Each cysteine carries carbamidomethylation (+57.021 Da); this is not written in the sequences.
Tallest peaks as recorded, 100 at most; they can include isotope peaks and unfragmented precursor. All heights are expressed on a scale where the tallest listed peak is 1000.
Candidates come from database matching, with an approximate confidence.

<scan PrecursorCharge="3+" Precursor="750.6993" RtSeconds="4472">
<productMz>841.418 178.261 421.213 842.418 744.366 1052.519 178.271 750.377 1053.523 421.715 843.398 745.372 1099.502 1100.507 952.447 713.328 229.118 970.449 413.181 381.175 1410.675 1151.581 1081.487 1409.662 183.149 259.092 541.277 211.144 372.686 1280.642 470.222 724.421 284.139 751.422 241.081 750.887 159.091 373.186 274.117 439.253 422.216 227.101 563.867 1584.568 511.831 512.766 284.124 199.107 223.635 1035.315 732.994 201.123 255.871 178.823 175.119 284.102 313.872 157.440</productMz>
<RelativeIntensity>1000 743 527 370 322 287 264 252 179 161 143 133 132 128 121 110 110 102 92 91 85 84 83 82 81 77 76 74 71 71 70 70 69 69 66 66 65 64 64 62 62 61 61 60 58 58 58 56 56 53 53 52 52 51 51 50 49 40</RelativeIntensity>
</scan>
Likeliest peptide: DWKPWEPLVEEPPADQWK
How sure: highly likely
Could also be: none found
Modified residues: none; Bond coverage: 7 of 17; Precursor neutral mass: 2249.076 Da; Order not shown by the fragments: D1-W5, E6-P7, P13-K18
Marked peaks:
744.366 → y6
372.686 → y6²⁺
841.418 → y7
421.213 → y7²⁺
970.449 → y8
1099.502 → y9
713.328 → b5
470.222 → b7²⁺
1052.519 → b8
1151.581 → b9
1280.642 → b10
1409.662 → b11
952.447 → y8-H2O
1081.487 → y9-H2O
284.102 → b2-H2O
413.181 → b3-NH3
274.117 → a2
183.149 → internal PL-CO
199.107 → internal EP-CO
201.123 → internal VE-CO
211.144 → internal PL
227.101 → internal EP
229.118 → internal VE
241.081 → internal EE-H2O
259.092 → internal EE
284.124 → internal PAD
284.139 → internal PW
381.175 → internal PPAD
439.253 → internal EPLV
541.277 → internal KPWE
159.091 → immonium W
373.186 → y6²⁺ M+1
421.715 → y7²⁺ M+1
422.216 → y7²⁺ M+2
745.372 → y6 M+1
842.418 → y7 M+1
1053.523 → b8 M+1
1100.507 → y9 M+1
1410.675 → b11 M+1

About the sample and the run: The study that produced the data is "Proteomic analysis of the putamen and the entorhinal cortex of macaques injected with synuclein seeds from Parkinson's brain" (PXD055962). Conditions of this sample: organism: Papio (baboon). Peptides were generated by digestion with trypsin. The measurements used Orbitrap Fusion Lumos as the mass spectrometer and HCD for fragmentation.